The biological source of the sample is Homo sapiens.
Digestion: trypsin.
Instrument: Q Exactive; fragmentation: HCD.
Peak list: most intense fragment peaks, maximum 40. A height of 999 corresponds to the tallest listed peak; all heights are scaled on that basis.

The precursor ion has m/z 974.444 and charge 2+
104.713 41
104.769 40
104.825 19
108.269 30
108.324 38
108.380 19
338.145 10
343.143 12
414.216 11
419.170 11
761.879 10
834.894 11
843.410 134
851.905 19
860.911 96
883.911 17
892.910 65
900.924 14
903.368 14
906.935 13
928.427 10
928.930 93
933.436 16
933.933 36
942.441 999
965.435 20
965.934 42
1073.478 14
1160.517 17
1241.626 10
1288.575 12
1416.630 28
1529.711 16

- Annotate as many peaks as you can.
  p-CH4SO^2 942.44
y15^2 843.41
p-NH3^2 965.93
y13 1416.63
p-H2O^2 965.44
b16^2 883.91
y10 1160.52
y14 1529.71
y7 903.37
y16^2 900.92
y9 1073.48
y11 1288.58
y15-NH3^2 834.89
b3 419.17

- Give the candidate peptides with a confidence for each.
  M[Oxidation]DRIGAQSGLGC[Carbamidomethyl]NSFRY
Match probability: 99%

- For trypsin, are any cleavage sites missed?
  2 altogether: after R3 and R16.

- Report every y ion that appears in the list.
  y7, y9, y10, y11, y13, y14, y15 and y16.

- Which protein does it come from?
  Natriuretic peptides A (NPPA, P01160), residues 135 to 151.